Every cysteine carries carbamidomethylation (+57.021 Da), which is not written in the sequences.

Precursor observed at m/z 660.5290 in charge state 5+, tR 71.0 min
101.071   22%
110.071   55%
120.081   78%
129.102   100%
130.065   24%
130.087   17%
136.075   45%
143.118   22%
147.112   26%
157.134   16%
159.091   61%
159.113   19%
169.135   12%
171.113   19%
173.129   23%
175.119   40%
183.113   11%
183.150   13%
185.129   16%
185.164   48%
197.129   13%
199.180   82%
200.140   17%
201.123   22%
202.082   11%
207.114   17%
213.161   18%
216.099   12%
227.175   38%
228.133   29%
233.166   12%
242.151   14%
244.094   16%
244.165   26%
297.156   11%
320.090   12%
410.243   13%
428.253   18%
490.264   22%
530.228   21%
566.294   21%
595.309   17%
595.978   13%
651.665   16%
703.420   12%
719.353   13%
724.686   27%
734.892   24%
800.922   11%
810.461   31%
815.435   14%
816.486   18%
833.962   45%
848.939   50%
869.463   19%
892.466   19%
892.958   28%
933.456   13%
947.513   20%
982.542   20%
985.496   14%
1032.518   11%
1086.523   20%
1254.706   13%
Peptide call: LLSNPLM[Oxidation]GDAVSDWSPMHEAAIHGHQLSLR 0.90
PTMs: oxidation on M7
Calculated mass: 3297.6023 Da
Precursor mass error: +1.9 ppm
Matched intensity: 41%
Backbone bonds with an ion: 10 of 29
Protein: Ankyrin repeat and SOCS box protein 9 (ASB9, Q96DX5)
Neutral mass: 3297.609 Da
Residues whose order the peaks leave open: S3-N4, P5-V11, S12-D13, P16-M17, H18-I22, G24-L29
Identified fragments: {"175.119": "y1+", "810.461": "y7+", "947.513": "y8+", "734.892": "y13++", "490.264": "y13+++", "848.939": "y15++", "566.294": "y15+++", "892.466": "y16++", "595.309": "y16+++", "985.496": "y17++", "1086.523": "y19++", "724.686": "y19+++", "227.175": "b2+", "428.253": "b4+", "410.243": "b4-H2O+", "199.180": "a2+", "244.094": "internal-GDA", "320.090": "internal-M[Oxidation]GD", "530.228": "internal-PLM[Oxidation]GD", "101.071": "imm. Q", "110.071": "imm. H", "159.091": "imm. W"}

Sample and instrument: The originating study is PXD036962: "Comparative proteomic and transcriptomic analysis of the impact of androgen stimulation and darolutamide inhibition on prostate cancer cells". Sample organism: Homo sapiens. Digestion of the proteins employed trypsin. The mass spectrometer used was Q Exactive Plus, with HCD as the fragmentation method.